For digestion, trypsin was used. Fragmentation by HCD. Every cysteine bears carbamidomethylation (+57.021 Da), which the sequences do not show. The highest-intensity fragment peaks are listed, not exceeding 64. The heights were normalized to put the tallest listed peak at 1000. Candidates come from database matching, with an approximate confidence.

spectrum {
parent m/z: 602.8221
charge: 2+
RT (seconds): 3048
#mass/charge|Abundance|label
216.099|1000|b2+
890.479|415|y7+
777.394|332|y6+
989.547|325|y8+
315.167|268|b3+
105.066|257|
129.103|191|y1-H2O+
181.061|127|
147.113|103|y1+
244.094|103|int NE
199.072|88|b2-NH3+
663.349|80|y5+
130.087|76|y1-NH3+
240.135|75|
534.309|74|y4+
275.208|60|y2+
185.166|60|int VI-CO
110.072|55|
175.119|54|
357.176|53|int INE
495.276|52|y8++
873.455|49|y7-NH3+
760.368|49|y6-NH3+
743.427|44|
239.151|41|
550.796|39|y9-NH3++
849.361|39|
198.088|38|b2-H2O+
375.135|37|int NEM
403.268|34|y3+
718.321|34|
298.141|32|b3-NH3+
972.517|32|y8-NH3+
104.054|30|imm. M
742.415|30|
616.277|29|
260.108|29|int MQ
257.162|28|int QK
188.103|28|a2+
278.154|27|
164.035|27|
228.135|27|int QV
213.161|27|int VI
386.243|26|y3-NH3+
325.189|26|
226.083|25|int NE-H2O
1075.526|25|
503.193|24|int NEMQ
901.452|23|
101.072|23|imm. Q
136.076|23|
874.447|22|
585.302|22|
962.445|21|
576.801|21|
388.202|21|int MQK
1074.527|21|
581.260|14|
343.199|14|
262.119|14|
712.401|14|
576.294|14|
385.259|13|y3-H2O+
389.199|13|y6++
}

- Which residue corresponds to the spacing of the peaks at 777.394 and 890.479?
  The difference is 113.085, which corresponds to leucine or isoleucine (L/I), residue mass 113.084.

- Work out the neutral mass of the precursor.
  The value is 1203.630 Da, the product of (m/z − 1.00728) and 2.

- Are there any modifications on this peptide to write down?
  No, nothing to report.

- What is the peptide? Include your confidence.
  SQVINEMQKK (confident, 99%)

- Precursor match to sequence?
  The calculated m/z is 602.8214, so the error is +1.2 ppm.

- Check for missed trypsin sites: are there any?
  Uncut after K9; total 1.